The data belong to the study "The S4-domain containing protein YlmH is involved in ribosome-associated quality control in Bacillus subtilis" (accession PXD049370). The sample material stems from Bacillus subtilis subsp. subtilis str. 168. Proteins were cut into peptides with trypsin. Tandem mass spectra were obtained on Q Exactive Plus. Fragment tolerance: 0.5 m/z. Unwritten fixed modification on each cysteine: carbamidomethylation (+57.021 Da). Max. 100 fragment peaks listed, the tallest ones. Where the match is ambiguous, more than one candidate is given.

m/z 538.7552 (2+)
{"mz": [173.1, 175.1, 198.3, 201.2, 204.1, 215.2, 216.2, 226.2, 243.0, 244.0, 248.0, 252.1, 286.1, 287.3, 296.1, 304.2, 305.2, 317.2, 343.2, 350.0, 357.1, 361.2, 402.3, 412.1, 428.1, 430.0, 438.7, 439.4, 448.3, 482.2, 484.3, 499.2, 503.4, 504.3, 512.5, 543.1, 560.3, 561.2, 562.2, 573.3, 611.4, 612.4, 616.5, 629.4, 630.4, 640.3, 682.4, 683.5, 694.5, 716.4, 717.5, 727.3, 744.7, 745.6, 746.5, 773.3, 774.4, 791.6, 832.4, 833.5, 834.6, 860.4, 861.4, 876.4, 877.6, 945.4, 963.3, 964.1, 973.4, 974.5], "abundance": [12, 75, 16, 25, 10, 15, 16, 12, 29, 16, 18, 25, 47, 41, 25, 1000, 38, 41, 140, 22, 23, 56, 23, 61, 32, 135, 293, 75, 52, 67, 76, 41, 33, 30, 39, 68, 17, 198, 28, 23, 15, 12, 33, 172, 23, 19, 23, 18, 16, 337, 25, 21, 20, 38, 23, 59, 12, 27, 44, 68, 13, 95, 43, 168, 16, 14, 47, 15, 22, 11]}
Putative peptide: ISCSIPDER, very high, 99%
Formula: C43H73N13O17S
Monoisotopic mass: 1075.4968 Da
Mass error: -0.9 ppm
Intensity explained: 60%
Cleavages seen: 6 of 8
Matched peaks: y2 at 304.2; y6 at 716.4; y7^2+ at 438.7; b5 at 561.2; y5 at 629.4; y7 at 876.4; b3-H2O at 343.2; y1 at 175.1; b3 at 361.2; b4 at 448.3; y2-H2O at 286.1; y4-NH3 at 499.2; b5 iso1 at 562.2; b2 at 201.2; y6 iso1 at 717.5; y7 iso1 at 877.6